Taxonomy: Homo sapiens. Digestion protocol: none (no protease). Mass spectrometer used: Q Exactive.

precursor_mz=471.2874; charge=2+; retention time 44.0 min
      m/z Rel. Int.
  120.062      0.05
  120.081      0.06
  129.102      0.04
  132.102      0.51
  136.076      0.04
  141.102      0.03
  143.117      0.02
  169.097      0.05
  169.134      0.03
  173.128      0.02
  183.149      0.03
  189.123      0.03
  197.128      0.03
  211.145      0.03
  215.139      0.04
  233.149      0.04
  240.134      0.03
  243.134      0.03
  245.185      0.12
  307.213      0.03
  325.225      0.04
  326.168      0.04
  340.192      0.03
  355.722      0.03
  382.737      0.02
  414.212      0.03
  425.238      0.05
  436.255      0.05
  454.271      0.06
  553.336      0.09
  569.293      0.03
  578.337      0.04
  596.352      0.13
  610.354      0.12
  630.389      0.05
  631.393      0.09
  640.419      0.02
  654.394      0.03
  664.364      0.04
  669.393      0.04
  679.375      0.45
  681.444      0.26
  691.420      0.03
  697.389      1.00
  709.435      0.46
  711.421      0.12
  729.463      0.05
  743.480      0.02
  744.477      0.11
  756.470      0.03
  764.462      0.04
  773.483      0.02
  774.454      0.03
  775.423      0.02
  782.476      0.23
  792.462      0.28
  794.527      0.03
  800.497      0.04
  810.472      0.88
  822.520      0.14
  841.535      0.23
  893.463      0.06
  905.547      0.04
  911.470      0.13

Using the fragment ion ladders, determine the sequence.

Precursor m/z 471.2874 at 2+ works out to 940.560 Da neutral mass.

b series, N-terminal residue first, counted from a proton (1.007):
b(n) 325.225: +324.218 = a gap, not read here
b(n) 454.271: +129.046 = E
b(n) 553.336: +99.065 = V
b(n) 610.354: +57.018 = G
b(n) 697.389: +87.035 = S
b(n) 810.472: +113.083 = L/I
Going from the last b ion to the whole peptide (MH+ minus water): 113.08 = L/I

Together the steps give (324.218 Da)EVGSLL, with each open stretch written as its mass. Each L may be isoleucine.

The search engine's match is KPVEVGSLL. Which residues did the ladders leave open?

324.218: KPV, 324.216 by calculation
Its calculated mass is 940.559 Da, and the precursor gives 940.560.

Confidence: very high, 98%
Labelled peaks:
b7 697.389
b8 810.472
y1 132.102
b7-H2O 679.375
b8-H2O 792.462
a8 782.476
b6 610.354
y2 245.185
b5 553.336
b4 454.271
internal-PVEV 425.238
b4-H2O 436.255
b3 325.225
a7 669.393
b7-H2O 2+ 340.192
internal-PV 197.128
internal-PV-CO 169.134
b3-H2O 307.213
internal-PVEVGS 569.293